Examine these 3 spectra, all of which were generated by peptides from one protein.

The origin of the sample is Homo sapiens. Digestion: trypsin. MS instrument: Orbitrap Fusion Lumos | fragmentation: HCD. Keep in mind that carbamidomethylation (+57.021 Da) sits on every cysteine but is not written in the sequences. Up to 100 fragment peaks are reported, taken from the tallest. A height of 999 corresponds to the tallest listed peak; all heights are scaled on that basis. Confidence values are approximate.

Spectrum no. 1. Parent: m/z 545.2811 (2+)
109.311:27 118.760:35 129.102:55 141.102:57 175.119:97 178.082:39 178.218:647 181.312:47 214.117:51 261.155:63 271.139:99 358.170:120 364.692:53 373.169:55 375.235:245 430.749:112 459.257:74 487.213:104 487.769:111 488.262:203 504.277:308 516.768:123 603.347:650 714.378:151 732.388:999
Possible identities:
* DK(gg)EVESLR: 99%
Identified fragments:
175.119 → y1+
358.170 → b2+
375.235 → y3+
487.213 → b3+
487.769 → y7++
504.277 → y4+
603.347 → y5+
714.378 → y6-H2O+
732.388 → y6+

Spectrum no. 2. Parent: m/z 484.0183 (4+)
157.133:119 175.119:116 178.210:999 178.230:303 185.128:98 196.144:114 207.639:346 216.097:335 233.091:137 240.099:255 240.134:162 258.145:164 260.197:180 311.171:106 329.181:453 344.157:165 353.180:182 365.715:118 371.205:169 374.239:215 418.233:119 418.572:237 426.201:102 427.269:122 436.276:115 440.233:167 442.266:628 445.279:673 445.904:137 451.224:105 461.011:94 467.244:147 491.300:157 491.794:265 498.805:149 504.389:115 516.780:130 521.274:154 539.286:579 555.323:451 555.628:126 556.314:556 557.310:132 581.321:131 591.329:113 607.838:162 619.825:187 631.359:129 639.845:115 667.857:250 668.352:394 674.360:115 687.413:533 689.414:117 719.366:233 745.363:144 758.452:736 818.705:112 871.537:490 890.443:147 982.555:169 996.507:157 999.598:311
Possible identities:
* KEAINYSQQLAK(gg)ANLK: 99%
Identified fragments:
157.133 → internal AI-CO
185.128 → internal AI
216.097 → internal SQ
240.134 → b2-H2O+
258.145 → b2+
260.197 → y2+
311.171 → b3-H2O+
329.181 → b3+
344.157 → internal SQQ
374.239 → y3+
427.269 → y4-H2O+
436.276 → y7++
442.266 → b4+
445.279 → y4+
491.794 → y8-NH3++
539.286 → b5-NH3+
555.323 → internal QLAK(gg)
556.314 → b5+
607.838 → y10++
687.413 → y5+
719.366 → b6+
758.452 → y6+
871.537 → y7+
982.555 → y8-NH3+
999.598 → y8+

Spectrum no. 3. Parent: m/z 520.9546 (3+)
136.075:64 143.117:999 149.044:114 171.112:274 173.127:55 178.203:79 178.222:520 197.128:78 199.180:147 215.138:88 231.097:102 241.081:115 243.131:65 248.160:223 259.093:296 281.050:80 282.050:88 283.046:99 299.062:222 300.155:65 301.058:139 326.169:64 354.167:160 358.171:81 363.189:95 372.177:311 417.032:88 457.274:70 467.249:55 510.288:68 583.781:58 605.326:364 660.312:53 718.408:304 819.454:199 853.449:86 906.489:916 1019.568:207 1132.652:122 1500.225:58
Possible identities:
* GLEELISTLK(gg)DTK: 99%
Identified fragments:
143.117 → a2+
171.112 → b2+
197.128 → internal TL-H2O
215.138 → internal TL
231.097 → internal EE-CO
241.081 → internal EE-H2O
243.131 → internal LE
248.160 → y2+
259.093 → internal EE
300.155 → b3+
354.167 → internal LEE-H2O
358.171 → internal K(gg)D
363.189 → y3+
372.177 → internal LEE
457.274 → internal TLK(gg)
510.288 → y8++
605.326 → y4+
718.408 → y5+
819.454 → y6+
906.489 → y7+
1019.568 → y8+
1132.652 → y9+

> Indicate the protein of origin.
Centrosomal protein of 290 kDa (CEP290, O15078).